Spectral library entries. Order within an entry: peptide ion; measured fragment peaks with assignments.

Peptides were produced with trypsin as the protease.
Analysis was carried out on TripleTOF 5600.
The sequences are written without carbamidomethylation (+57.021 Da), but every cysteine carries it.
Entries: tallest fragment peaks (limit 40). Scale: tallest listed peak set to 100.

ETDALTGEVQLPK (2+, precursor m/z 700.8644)
picco 871.487: 100 = y8; picco 770.440: 52 = y7; picco 244.166: 31 = y2; picco 984.570: 28 = y9; picco 399.152: 25 = b4-H2O; picco 328.117: 20 = b3-H2O; picco 512.239: 16 = b5-H2O; picco 613.284: 14 = b6-H2O
picco 1170.638: 13 = y11; picco 288.118: 13 = int. TDA; picco 417.163: 12 = b4; picco 530.248: 12 = b5; picco 584.375: 11 = y5; picco 1157.570: 11 = b11; picco 371.158: 10; picco 357.250: 10 = y3
picco 628.335: 9; picco 310.104: 8; picco 485.313: 8 = y4; picco 195.076: 8; picco 1055.603: 8 = y10; picco 713.426: 8 = y6; picco 346.123: 8 = b3; picco 631.291: 7 = b6
picco 691.862: 7 = parent-H2O++; picco 502.253: 7 = a5; picco 515.249: 7; picco 496.590: 6; picco 1044.482: 6 = b10; picco 1139.560: 5 = b11-H2O; picco 228.135: 5 = int. VQ; picco 387.190: 5 = int. TGEV
picco 496.927: 5; picco 1364.716: 5; picco 395.203: 5; picco 213.086: 5 = b2-H2O; picco 377.108: 5; picco 484.241: 4; picco 468.286: 4 = y4-NH3; picco 226.158: 4
Match probability: 99%

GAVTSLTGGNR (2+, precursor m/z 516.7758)
picco 805.418: 100 = y8; picco 704.366: 86 = y7; picco 504.252: 75 = y5; picco 617.335: 50 = y6; picco 403.207: 45 = y4; picco 228.135: 17 = b3; picco 386.174: 13 = y4-NH3; picco 272.137: 12 = y2-NH3
picco 255.108: 11; picco 183.111: 10; picco 237.114: 10; picco 904.486: 10 = y9; picco 201.121: 9; picco 787.400: 8 = y8-H2O; picco 487.225: 8 = y5-NH3; picco 346.185: 8 = y3
picco 398.202: 8 = b5-H2O; picco 311.176: 7 = b4-H2O; picco 369.159: 7; picco 175.118: 6 = y1; picco 761.394: 6; picco 158.094: 6 = y1-NH3; picco 511.292: 6 = b6-H2O; picco 329.162: 5 = y3-NH3
picco 240.133: 5; picco 470.200: 5; picco 416.213: 5 = b5; picco 1032.547: 5 = parent; picco 171.077: 5 = int. TS-H2O; picco 173.129: 5; picco 189.089: 5 = int. TS; picco 215.139: 5 = int. LT
picco 652.347: 4; picco 505.268: 4; picco 507.770: 4 = parent-H2O++; picco 612.338: 4 = b7-H2O; picco 686.359: 4 = y7-H2O; picco 768.383: 4; picco 600.300: 4 = y6-NH3; picco 819.395: 4
Match probability: 99%